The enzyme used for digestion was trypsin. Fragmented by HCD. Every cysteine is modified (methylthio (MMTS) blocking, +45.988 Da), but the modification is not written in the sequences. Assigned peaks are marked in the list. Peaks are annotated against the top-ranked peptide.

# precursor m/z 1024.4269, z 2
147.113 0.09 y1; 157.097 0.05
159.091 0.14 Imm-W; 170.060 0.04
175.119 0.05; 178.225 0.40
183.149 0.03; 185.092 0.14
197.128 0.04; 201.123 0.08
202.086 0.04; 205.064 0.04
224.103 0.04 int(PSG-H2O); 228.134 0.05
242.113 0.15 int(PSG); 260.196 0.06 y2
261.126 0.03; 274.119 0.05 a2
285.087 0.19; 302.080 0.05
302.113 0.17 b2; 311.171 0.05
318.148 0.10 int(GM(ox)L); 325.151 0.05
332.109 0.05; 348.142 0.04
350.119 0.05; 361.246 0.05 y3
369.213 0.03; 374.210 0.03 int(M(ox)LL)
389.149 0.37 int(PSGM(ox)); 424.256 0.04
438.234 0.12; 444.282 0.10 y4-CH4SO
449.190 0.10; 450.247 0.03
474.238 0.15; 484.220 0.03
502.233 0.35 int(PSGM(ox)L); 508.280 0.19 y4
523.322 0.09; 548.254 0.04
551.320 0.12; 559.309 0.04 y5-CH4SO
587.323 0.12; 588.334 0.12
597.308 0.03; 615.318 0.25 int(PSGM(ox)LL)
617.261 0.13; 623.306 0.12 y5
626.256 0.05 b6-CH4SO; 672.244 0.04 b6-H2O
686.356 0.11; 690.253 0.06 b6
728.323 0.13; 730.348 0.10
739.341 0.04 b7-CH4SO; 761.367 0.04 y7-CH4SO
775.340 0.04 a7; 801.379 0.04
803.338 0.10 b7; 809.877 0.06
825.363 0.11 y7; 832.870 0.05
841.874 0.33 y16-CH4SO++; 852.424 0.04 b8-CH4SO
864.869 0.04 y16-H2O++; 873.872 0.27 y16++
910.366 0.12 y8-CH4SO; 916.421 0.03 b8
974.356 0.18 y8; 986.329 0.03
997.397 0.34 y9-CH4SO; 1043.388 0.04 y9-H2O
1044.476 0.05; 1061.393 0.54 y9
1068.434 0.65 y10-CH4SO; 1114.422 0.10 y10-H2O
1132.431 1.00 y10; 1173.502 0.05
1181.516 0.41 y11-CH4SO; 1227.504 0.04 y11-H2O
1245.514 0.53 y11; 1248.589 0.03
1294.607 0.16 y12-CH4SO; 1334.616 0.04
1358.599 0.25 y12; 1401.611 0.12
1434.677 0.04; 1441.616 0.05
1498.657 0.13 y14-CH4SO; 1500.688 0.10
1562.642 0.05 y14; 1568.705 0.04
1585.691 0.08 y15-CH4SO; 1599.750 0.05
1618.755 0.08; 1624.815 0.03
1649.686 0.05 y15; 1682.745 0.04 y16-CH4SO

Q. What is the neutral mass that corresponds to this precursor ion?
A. The expression (m/z − 1.00728) × 2 evaluates to 2046.839 Da.

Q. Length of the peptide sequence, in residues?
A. It has 18 residues.

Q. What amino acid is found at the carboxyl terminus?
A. Lysine [K].

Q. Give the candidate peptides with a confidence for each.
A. WDPSGM(ox)LLASCSDDM(ox)TLK - almost certain